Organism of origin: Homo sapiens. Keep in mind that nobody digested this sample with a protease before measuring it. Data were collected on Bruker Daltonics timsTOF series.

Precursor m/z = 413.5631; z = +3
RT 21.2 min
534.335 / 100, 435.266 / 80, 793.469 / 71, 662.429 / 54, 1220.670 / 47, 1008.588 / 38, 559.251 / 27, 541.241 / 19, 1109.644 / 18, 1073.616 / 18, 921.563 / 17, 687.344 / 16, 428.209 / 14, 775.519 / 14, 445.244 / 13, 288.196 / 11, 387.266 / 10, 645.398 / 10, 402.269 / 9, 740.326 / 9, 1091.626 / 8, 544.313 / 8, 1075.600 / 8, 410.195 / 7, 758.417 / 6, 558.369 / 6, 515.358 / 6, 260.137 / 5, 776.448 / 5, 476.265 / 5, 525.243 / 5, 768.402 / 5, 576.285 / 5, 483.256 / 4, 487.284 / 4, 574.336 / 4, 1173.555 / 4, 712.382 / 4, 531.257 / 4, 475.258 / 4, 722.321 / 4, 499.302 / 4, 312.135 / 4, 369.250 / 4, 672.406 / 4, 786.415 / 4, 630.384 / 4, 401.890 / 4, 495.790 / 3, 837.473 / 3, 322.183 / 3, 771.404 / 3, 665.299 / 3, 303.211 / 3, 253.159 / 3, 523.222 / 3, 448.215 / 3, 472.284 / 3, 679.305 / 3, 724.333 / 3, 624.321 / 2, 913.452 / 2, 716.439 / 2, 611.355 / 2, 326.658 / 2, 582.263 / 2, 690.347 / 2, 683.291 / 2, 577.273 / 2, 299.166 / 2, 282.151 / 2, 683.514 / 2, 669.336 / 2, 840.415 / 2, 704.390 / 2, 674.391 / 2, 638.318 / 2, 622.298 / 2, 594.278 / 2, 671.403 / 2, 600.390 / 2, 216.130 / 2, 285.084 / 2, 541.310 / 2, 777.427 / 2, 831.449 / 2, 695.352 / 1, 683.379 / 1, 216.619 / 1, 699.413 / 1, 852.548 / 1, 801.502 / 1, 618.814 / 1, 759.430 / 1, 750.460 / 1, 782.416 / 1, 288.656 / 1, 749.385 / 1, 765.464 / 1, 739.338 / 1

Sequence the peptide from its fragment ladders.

Precursor m/z = 413.5631, charge = 3+, neutral mass = 1237.667 Da.

The y series goes from the C-terminus, and its starting value is water plus a proton (19.018):
y2 322.183: +303.165 = a gap (could be F + R, in either order)
y3 435.266: +113.083 = L/I
y4 534.335: +99.069 = V
y5 662.429: +128.094 = K
y6 793.469: +131.040 = M
y7 921.563: +128.094 = K
y8 1008.588: +87.025 = S
y9 1109.644: +101.056 = T
From the last y ion to the intact peptide (MH+): 129.03 = E

Starting from a proton (1.007), the b series reads from the N-terminus:
b ion 577.273: +576.266 = a gap of unknown composition
b ion 1073.616: +496.343 = a gap of unknown composition
Last b -> MH+ - H2O (whole peptide): 147.05 = F

Joining the ladders at b 1073.616 and y 322.183: 156.12 = R

It matches ETSKMKVLRF, which is 1237.685 Da by calculation. Telling L from I takes more than these masses.

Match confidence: 0.99
Peak labels: 216.130 int SK | 260.137 int KM | 322.183 y_2 | 428.209 b_4-H2O | 435.266 y_3 | 448.215 int TSKM | 472.284 int MKVL | 495.790 y_8-H2O(2+) | 534.335 y_4 | 559.251 b_5-H2O | 577.273 b_5 | 645.398 y_5-NH3 | 662.429 y_5 | 687.344 b_6-H2O | 776.448 y_6-NH3 | 786.415 b_7-H2O | 793.469 y_6 | 921.563 y_7 | 1008.588 y_8 | 1073.616 b_9 | 1091.626 y_9-H2O | 1109.644 y_9